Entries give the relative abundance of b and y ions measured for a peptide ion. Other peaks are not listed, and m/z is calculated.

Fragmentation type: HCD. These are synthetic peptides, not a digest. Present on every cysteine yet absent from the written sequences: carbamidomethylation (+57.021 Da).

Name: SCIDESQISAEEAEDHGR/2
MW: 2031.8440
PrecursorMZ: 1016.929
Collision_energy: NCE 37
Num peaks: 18
175.119 110 y1
232.140 110 y2
248.070 599 b2
361.154 80 b3
369.199 999 y3
476.181 120 b4
484.226 120 y4
605.224 60 b5
613.269 30 y5
684.306 180 y6
813.349 140 y7
942.391 90 y8
1013.428 150 y9
1100.460 509 y10
1213.544 240 y11
1341.603 60 y12
1428.635 130 y13
1672.704 50 y15

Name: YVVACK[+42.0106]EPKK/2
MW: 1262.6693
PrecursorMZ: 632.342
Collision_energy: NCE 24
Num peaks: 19
147.113 70 y1
263.139 889 b2
275.208 10 y2
362.207 260 b3
372.261 210 y3
416.223 40 y6^2+
433.245 80 b4
451.742 100 y7^2+
501.276 999 y8^2+
550.810 170 y9^2+
593.275 20 b5
671.409 120 y5
763.381 30 b6
831.439 370 y6
892.423 110 b7
902.476 809 y7
1001.545 939 y8
1100.613 30 y9
1117.571 30 b9

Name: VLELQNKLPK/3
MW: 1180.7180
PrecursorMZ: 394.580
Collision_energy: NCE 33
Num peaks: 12
147.113 330 y1
213.160 80 b2
244.166 999 y2
357.250 110 y3
364.227 20 y6^2+
420.769 70 y7^2+
485.290 70 y8^2+
541.832 40 y9^2+
599.388 100 y5
727.446 140 y6
840.530 110 y7
969.573 40 y8

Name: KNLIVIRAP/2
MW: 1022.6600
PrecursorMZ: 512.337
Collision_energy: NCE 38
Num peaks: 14
116.071 315 y1
187.108 55 y2
243.145 178 b2
343.209 151 y3
356.229 164 b3
419.287 27 b7^2+
456.293 342 y4
469.313 41 b4
555.361 999 y5
568.382 27 b5
668.445 931 y6
681.466 14 b6
781.529 821 y7
895.572 958 y8

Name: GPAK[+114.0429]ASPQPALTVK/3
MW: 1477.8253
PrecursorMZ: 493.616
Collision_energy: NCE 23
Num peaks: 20
155.081 30 b2
226.119 120 b3
313.666 20 b6^2+
314.705 180 y6^2+
347.229 10 y3
362.193 70 b7^2+
426.222 260 b8^2+
427.261 190 y8^2+
460.313 20 y4
468.257 60 b4
470.777 30 y9^2+
531.350 30 y5
539.294 50 b5
626.326 330 b6
628.403 999 y6
662.883 80 y12^2+
723.378 30 b7
756.461 30 y7
851.437 90 b8
853.514 30 y8

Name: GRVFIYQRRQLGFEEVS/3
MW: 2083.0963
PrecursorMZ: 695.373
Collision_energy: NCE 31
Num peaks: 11
106.050 856 y1
205.118 714 y2
214.130 428 b2
313.198 143 b3
510.791 143 b8^2+
588.841 428 b9^2+
652.870 143 b10^2+
875.979 285 b14^2+
886.460 428 y14^2+
935.994 999 y15^2+
940.500 571 b15^2+

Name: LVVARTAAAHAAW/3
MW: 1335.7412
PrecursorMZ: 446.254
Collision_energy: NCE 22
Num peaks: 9
205.097 40 y1
213.160 220 b2
276.134 20 y2
495.796 20 b10^2+
513.267 90 y10^2+
531.314 20 b11^2+
562.802 999 y11^2+
566.833 30 b12^2+
612.336 150 y12^2+

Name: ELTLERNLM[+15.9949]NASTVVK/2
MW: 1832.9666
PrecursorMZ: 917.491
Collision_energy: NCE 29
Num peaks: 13
147.113 500 y1
246.181 666 y2
345.250 166 y3
446.297 166 y4
533.329 166 y5
615.811 333 b10^2+
651.330 999 b11^2+
852.969 166 y15^2+
969.536 166 b8
1301.652 166 b11
1489.732 166 b13
1588.800 333 b14
1687.868 166 b15